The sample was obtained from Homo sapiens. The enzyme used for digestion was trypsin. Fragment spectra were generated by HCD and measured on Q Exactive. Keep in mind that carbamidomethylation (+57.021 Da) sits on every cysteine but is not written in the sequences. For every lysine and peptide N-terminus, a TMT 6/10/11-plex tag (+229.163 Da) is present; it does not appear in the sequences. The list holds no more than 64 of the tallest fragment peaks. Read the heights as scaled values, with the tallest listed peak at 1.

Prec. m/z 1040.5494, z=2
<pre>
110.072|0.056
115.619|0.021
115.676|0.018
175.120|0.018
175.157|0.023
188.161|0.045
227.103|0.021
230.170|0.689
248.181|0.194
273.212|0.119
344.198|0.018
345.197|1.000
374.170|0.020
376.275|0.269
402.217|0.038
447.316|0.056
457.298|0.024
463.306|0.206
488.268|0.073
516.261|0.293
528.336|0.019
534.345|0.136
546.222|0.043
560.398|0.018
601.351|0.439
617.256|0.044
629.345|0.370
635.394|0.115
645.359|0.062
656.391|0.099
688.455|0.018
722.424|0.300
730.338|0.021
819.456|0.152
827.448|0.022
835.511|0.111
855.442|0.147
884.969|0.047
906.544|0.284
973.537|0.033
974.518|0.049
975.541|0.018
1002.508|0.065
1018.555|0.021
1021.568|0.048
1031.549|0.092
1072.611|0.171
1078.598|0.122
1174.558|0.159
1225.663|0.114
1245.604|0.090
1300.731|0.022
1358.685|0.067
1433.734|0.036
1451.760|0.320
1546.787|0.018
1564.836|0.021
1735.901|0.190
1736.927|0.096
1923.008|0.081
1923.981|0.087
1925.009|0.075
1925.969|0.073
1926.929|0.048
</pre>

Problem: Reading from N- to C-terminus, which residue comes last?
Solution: Lysine (K)

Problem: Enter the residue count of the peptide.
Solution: Length: 16 residues.

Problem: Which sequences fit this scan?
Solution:
1. N[+0.9840]GNLPEFGDAISTASK - 0.99

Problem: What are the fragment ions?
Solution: 376.275 is y(1), 463.306 is y(2), 534.345 is y(3), 635.394 is y(4), 722.424 is y(5), 835.511 is y(6), 906.544 is y(7), 1021.568 is y(8), 1078.598 is y(9), 1225.663 is y(10), 1451.760 is y(12), 1564.836 is y(13), 1735.901 is y(15), 345.197 is b(1), 402.217 is b(2), 516.261 is b(3), 629.345 is b(4), 855.442 is b(6), 1002.508 is b(7), 1174.558 is b(9), 1245.604 is b(10), 1358.685 is b(11), 1433.734 is y(12)-H2O, 488.268 is a(3), 601.351 is a(4), 827.448 is a(6), 974.518 is a(7), 1031.549 is parent-H2O++, 227.103 is internal PE, 374.170 is internal PEF, 546.222 is internal PEFGD, 617.256 is internal PEFGDA, 230.170 is whole tag

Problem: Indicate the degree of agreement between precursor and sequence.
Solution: The error is -2.3 ppm relative to the theoretical m/z of 1040.5518.

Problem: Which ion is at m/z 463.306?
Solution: The signal at m/z 463.306 is annotated y(2): the last 2 residues (SK), charge 1+.